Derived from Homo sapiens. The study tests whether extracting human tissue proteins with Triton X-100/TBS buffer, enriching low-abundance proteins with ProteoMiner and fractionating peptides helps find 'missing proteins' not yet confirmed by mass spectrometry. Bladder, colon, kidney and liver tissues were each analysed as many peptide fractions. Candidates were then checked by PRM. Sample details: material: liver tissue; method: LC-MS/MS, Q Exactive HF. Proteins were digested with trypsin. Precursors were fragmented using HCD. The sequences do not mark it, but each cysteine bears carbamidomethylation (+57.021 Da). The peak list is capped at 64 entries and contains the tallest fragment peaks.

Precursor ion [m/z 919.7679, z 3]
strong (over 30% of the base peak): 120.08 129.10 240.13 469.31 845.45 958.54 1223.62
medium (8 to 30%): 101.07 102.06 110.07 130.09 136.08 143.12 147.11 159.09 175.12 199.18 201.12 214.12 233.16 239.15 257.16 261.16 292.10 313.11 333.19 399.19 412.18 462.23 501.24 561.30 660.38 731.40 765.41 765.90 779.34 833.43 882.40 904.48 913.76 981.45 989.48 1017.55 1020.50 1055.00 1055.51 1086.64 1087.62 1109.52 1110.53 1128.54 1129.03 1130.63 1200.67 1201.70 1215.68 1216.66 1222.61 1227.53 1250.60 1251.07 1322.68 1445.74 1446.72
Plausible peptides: {"KQEDFMTTMDANEEKINAVVETGR picked at isotope +1": 0.90}
Mods: none
Formula: C114H186N32O43S2
Theoretical neutral mass: 2755.2793 Da
Matched intensity: 46%
Bond coverage: 16 of 23
Observed mass: 2756.282 Da (M+1 peak)
Stretches of unproven order: K1-Q2, E3-D4, M9-D10, A11-E13, T22-G23
Peak annotations:
m/z 845.45: y8+
m/z 958.54: y9+
m/z 120.08: b2-H2O++
m/z 240.13: b2-NH3+
m/z 561.30: y5+
m/z 731.40: y7+
m/z 1086.64: y10+
m/z 333.19: y3+
m/z 175.12: y1+
m/z 462.23: y4+
m/z 660.38: y6+
m/z 1215.68: y11+
m/z 501.24: b4+
m/z 257.16: b2+
m/z 981.45: b8+
m/z 239.15: b2-H2O+
m/z 101.07: imm. Q
m/z 1055.51: y19++ M+1
m/z 989.48: y18++
m/z 765.41: y14++
m/z 1128.54: y20++
m/z 779.34: b6+
m/z 102.06: imm. E
m/z 913.76: precursor-NH3+++
m/z 1055.00: y19++